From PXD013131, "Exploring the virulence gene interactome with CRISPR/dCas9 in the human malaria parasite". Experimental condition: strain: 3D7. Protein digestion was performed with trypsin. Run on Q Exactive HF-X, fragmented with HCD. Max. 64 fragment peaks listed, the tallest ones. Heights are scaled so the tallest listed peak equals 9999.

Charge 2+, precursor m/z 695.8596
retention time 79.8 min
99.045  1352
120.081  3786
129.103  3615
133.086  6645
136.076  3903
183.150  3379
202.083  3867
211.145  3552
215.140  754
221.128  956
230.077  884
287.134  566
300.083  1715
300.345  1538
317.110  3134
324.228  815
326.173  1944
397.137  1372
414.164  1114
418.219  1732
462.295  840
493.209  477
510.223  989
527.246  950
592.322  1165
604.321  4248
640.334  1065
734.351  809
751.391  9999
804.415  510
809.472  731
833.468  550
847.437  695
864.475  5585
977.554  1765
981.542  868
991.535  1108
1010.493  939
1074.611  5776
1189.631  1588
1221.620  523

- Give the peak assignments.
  {"y3 +GWR": 418.219, "y5 +SV": 604.321, "y6 +F": 751.391, "y7 +I": 864.475, "y8 +L": 977.554, "y9 +P": 1074.611, "y10 +D": 1189.631, "b2 +SN": 202.083, "b3 +D": 317.110, "b4 +P": 414.164, "b5 +L": 527.246, "b6 +I": 640.334, "b3-NH3": 300.083, "b4-NH3": 397.137, "b5-NH3": 510.223, "internal PL-CO": 183.150, "internal PL": 211.145, "internal ND": 230.077, "internal PLI": 324.228, "internal DPL": 326.173, "immonium F": 120.081}

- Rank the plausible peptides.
  SNDPLIFSVGWR (confidence 0.99)

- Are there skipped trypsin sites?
  None present.